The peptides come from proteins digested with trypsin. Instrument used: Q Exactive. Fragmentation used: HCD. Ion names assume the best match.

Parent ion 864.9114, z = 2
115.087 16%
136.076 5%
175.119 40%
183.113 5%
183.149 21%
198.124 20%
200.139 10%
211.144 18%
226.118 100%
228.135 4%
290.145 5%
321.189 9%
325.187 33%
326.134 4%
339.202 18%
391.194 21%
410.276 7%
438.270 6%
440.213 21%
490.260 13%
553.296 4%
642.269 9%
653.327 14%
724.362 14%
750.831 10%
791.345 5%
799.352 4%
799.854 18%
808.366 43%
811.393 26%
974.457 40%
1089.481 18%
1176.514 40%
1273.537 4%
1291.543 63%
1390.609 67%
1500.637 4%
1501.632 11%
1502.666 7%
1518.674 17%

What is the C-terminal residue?
Arginine, symbol R.

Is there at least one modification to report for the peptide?
The answer is no.

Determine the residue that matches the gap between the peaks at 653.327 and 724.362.
The observed gap, 71.035, agrees with the residue mass of alanine (A), 71.037.

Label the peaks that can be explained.
y1+ +R	175.119
y2+ +D	290.145
y3+ +T	391.194
y4+ +V	490.260
y5+ +Y	653.327
y6+ +A	724.362
y7+ +S	811.393
y8+ +Y	974.457
y9+ +D	1089.481
y10+ +S	1176.514
y11+ +D	1291.543
y12+ +V	1390.609
y13+ +Q	1518.674
y14++ +P	808.366
b2+ +IP	211.144
b3+ +Q	339.202
b4+ +V	438.270
b5+ +D	553.296
y11-H2O+	1273.537
y13-NH3+	1501.632
y13-H2O++	750.831
y14-H2O++	799.352
y14-NH3++	799.854
b3-H2O+	321.189
a2+	183.149
a4+	410.276
PQ-CO internal	198.124
QV-CO internal	200.139
PQ internal	226.118
QV internal	228.135
PQV internal	325.187
PQVD internal	440.213
PQVDSD internal	642.269
immonium Y	136.076

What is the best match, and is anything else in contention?
  IPQVDSDYSAYVTDR (confidence 0.99)